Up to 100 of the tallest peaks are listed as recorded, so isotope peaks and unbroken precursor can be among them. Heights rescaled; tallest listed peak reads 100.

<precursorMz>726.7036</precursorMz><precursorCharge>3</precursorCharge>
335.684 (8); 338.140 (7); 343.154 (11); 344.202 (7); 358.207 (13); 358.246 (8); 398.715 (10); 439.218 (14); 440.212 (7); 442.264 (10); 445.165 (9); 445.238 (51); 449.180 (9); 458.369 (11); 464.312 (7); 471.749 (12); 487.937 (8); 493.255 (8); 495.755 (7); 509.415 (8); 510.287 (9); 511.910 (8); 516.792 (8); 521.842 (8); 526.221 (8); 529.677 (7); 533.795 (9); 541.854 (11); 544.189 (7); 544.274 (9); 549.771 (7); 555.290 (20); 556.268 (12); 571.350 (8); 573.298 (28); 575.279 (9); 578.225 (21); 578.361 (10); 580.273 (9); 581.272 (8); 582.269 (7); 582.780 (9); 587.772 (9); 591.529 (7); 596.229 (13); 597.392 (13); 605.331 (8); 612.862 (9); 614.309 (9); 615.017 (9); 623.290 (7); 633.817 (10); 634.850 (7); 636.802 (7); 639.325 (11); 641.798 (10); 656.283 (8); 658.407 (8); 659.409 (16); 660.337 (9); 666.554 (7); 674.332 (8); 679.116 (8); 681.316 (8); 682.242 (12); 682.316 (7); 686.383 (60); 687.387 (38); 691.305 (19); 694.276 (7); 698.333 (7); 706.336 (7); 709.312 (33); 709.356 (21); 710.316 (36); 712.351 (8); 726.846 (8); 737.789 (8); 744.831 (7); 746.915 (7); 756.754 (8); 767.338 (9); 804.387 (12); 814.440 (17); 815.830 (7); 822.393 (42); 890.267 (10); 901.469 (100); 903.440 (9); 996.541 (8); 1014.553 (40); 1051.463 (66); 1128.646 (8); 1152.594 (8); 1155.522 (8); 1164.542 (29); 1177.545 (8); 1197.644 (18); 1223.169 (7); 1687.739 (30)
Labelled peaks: y3 +PNK = 358.21, y4 +S = 445.24, y5 +Q = 573.30, y6 +I = 686.38, y7 +Q = 814.44, y8 +S = 901.47, y9 +L = 1014.55, b3 +EHA = 338.14, b5 +EE = 596.23, b6 +L = 709.31, b7 +I = 822.39, b9 +ND = 1051.46, b10 +L = 1164.54, b10^2 = 582.78, b11^2 +L = 639.33, y5-H2O = 555.29, y5-NH3 = 556.27, y7-H2O^2 = 398.72, y9-H2O = 996.54, b4-H2O = 449.18, b5-H2O = 578.23, b6-H2O = 691.31, b7-H2O = 804.39, b12-NH3^2 = 674.33, a6 = 681.32, internal LLSQ = 442.26, a6+i = 682.32, y6+i = 687.39
Peptide call: EHAEELINDLLSQIQSPNK
Assignment confidence: almost certain, 99%
Modified residues: none
Elemental formula: C93H152N26O34
Calculated mass: 2177.0964 Da
Precursor error: -3.4 ppm
Matched intensity: 50%
Cleavages seen: 12 of 18
From protein: Transketolase (LOC113094719, A0A6P6P4Q0)
Precursor neutral mass: 2177.089 Da
Residues whose order the peaks leave open: E1-A3, N8-D9, P17-K19

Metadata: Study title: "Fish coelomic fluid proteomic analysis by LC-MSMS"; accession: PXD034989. enzyme=trypsin. Instrument used: timsTOF Pro.